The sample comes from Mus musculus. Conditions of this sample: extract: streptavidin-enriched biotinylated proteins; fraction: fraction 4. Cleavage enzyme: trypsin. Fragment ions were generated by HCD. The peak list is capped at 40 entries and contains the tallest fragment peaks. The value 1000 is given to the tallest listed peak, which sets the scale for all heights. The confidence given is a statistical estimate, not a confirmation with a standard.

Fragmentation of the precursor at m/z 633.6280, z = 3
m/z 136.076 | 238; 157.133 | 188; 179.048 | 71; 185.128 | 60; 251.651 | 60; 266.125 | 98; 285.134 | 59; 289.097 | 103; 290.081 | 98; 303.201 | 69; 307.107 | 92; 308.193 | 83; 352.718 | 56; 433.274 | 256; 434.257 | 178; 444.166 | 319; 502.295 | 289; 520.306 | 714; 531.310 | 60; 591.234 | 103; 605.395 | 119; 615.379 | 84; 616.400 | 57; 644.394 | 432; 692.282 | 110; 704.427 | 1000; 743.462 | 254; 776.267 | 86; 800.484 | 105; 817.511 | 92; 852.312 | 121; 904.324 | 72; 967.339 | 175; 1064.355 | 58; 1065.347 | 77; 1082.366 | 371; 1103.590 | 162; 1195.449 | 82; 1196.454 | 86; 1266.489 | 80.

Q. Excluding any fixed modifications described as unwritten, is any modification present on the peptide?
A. Yes. Modification(s): a TMTpro tag on the N-terminus, carbamidomethylation on C8 and carbamidomethylation on C13.

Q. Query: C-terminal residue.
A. C = cysteine.

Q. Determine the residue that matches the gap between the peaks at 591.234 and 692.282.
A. For a gap of 101.048, the match is threonine (T), with residue mass 101.048.

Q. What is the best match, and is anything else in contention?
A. {"(tmtpro)-QSIAIDDC(cam)TFHQC(cam)": 0.99}

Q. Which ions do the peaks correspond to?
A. [(179.05, "y1"), (307.11, "y2"), (444.17, "y3"), (591.23, "y4"), (692.28, "y5"), (852.31, "y6"), (967.34, "y7"), (1082.37, "y8"), (1195.45, "y9"), (1266.49, "y10"), (433.27, "b1"), (520.31, "b2"), (704.43, "b4"), (817.51, "b5"), (289.10, "y2-18"), (290.08, "y2-17"), (1064.36, "y8-18"), (1065.35, "y8-17"), (502.30, "b2-18"), (615.38, "b3-18"), (800.48, "b5-17"), (605.40, "a3"), (157.13, "int IA-28"), (185.13, "int IA"), (266.13, "int HQ"), (285.13, "int FH"), (1196.45, "y9+i")]

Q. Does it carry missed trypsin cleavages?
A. None.

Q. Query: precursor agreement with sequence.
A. The m/z calculates to 633.6281, so the error is -0.1 ppm.

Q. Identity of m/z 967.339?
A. m/z 967.339 is due to y7, that is, the last 7 residues (DCTFHQC), charge 1+.

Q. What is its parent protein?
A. AP-2 complex subunit mu (Ap2m1, P84091), residues 239 to 251.